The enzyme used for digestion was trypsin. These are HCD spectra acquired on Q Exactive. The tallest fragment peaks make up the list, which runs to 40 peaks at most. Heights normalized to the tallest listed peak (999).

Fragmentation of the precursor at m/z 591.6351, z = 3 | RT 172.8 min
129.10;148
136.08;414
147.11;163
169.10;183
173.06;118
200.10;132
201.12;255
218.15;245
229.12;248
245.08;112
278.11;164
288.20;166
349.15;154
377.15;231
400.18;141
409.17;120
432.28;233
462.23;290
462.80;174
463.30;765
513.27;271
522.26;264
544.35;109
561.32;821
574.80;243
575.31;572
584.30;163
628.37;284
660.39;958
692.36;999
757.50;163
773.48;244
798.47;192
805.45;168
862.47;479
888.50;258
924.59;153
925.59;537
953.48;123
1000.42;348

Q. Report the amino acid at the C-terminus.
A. Lysine, K.

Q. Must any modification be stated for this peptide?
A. No, nothing to report.

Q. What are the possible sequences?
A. AAGAELAGDEDLVETIAK (0.99)

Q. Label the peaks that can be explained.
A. 147.11 -> y1; 218.15 -> y2; 432.28 -> y4; 561.32 -> y5; 660.39 -> y6; 773.48 -> y7; 888.50 -> y8; 200.10 -> b3; 400.18 -> b5; 513.27 -> b6; 584.30 -> b7; 1000.42 -> b11; 129.10 -> y1-H2O; 201.12 -> y2-NH3

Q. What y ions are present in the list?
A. y1, y2, y4, y5, y6, y7 and y8.

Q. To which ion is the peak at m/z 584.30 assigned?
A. The ion b7 gives the peak at m/z 584.30; it corresponds to the first 7 residues (AAGAELA), charge 1+.